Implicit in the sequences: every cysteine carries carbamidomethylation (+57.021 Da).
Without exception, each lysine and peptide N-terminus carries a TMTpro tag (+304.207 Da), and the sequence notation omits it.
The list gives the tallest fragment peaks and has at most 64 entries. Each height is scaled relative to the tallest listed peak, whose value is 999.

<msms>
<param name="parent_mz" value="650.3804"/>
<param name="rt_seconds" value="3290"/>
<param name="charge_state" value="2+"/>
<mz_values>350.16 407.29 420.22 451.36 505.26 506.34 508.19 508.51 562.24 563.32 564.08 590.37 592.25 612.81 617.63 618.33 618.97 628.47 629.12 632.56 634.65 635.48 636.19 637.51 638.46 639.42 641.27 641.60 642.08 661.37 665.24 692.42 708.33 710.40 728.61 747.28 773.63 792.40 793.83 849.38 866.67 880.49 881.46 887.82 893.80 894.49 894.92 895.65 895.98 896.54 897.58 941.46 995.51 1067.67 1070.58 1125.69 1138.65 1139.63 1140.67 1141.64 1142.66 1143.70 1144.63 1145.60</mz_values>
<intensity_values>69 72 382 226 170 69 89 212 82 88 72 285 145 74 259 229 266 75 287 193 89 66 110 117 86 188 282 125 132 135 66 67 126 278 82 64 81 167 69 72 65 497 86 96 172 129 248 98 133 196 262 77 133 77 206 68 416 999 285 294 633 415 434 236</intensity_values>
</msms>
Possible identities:
- DGLAMGK: 0.98
Elemental formula: C44[13C]14H100N10[15N]4O16S; Monoisotopic mass: 1298.7514 Da; Matched intensity: 24%; Bond coverage: 5 of 6; From protein: Collagen alpha-1(VIII) chain (COL8A1, P27658); Taxon: Homo sapiens
Peak annotations: 420.22 is b1, 451.36 is y1, 508.51 is y2, 590.37 is b3, 639.42 is y3, 641.27 is p-H2O²⁺, 661.37 is b4, 692.42 is y4-H2O, 710.40 is y4, 792.40 is b5, 849.38 is b6, 880.49 is y6, 881.46 is y6 isotope

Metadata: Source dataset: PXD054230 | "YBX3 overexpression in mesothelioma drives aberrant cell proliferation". Organism(s): Homo sapiens. Sample details: material: cultured cells; mixed conditions: mesothelioma patient-derived cell lines 7T, 8T, 13T and healthy primary control cells. Protein digestion was performed with trypsin. Fragmentation was carried out by CID, with Orbitrap Fusion Lumos as the instrument. Low-resolution MS/MS; allow 0.5 m/z on fragment masses.